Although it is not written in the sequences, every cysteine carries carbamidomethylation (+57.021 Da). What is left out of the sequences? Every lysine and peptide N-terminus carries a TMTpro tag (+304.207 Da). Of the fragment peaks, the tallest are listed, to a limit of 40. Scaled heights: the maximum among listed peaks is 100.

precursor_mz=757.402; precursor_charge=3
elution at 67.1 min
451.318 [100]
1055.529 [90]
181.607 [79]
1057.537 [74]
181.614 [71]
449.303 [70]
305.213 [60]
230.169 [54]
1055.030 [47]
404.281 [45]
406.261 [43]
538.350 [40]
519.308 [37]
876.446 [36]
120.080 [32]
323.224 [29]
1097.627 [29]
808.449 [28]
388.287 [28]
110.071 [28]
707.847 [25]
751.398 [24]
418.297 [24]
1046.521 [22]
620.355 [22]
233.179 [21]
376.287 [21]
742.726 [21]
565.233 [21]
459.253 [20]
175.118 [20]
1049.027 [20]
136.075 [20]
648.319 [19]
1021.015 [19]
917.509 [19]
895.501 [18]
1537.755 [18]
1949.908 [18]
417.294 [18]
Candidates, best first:
#1 VDTILEFSQNMNTK with a sodium ion in place of a proton (+21.982 Da) (unlocalised) [30%]
Peak assignments: 120.080: Imm-F, 305.213: whole tag, 376.287: a1, 404.281: b1, 451.318: y1, 519.308: b2, 620.355: b3, 751.398: precursor-H2O^3, 876.446: y12^2, 1537.755: y10

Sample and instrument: Species: Homo sapiens. Experimental condition: material: Merkel cell carcinoma cells. The proteins underwent trypsin digestion. MS instrument: Orbitrap Eclipse | fragmentation: HCD.